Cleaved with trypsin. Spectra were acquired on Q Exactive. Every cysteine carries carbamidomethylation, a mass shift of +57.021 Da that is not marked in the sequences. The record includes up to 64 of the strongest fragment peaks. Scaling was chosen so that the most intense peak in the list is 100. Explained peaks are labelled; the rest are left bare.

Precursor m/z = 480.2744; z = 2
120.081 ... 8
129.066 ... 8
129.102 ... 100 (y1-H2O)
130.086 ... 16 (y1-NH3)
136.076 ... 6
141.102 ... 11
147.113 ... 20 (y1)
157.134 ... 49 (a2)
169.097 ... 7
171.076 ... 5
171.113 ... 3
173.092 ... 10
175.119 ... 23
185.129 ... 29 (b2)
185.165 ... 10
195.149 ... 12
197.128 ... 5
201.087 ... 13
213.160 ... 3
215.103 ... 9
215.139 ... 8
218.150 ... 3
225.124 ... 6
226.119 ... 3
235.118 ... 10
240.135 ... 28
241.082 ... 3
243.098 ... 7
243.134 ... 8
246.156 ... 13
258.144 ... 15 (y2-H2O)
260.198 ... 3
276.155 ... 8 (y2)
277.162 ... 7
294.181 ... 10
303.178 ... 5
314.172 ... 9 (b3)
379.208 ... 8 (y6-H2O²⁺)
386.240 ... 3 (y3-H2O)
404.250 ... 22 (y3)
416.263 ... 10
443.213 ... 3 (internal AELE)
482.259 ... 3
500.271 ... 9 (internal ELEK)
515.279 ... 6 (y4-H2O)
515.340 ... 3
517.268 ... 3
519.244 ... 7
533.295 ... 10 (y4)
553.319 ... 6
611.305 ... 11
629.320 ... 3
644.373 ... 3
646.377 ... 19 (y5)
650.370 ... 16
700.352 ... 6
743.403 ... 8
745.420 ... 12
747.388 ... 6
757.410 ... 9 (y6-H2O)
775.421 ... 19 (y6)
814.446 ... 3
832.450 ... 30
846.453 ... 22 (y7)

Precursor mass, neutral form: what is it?
The neutral mass is 958.534 Da, from (m/z − 1.00728) × 2.

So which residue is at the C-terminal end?
K = lysine.

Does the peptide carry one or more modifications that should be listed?
None.

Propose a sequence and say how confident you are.
#1 LAELEKEK: 99%

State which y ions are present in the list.
y1, y2, y3, y4, y5, y6 and y7.